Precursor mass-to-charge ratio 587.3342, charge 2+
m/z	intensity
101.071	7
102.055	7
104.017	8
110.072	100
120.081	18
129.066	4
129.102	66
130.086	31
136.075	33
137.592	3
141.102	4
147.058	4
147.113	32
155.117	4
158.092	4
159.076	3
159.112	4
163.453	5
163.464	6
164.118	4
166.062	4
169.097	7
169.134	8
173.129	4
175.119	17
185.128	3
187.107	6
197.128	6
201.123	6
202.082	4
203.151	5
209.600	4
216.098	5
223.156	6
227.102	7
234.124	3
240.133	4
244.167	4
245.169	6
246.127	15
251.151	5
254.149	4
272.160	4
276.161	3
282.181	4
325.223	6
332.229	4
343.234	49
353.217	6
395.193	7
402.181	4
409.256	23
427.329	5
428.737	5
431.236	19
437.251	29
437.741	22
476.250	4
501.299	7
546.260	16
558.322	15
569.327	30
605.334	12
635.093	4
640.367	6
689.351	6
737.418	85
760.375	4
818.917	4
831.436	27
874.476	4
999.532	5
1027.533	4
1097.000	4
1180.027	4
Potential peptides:
#1 VSIHPAPEPVK (99%)
Molecular formula: C54H88N14O15
Mass error: -1.3 ppm
Matched intensity: 66%
Backbone bonds with an ion: 7 of 10
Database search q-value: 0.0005
Observed mass: 1172.654 Da
Order not fixed by the main ion series: V1-S2, P7-E8, P9-V10
Peak identities: 102.055: immonium E | 110.072: immonium H | 129.102: y1-H2O | 130.086: y1-NH3 | 147.113: y1 | 159.112: a2 | 169.097: b2-H2O | 169.134: internal PV-CO | 173.129: internal SI-CO | 187.107: b2 | 197.128: internal PV | 201.123: internal SI | 223.156: internal IH-CO | 227.102: internal PE | 251.151: internal IH | 276.161: y5-H2O++ | 282.181: b3-H2O | 325.223: y3-H2O | 343.234: y3 | 395.193: internal PAPE | 409.256: a4 | 428.737: y8-H2O++ | 437.251: b4 | 437.741: y8++ | 569.327: y5 | 605.334: b6 | 640.367: y6 | 737.418: y7 | 831.436: b8 | 874.476: y8

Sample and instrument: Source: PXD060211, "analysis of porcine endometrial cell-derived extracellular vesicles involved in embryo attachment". Sample origin: Sus scrofa domesticus. Conditions of this sample: strain: primary endometrial cells; material: extracellular vesicles from cell culture medium; medium: DMEM without fetal bovine serum. Protein cleavage by trypsin. Measurements were performed with Q Exactive as the instrument.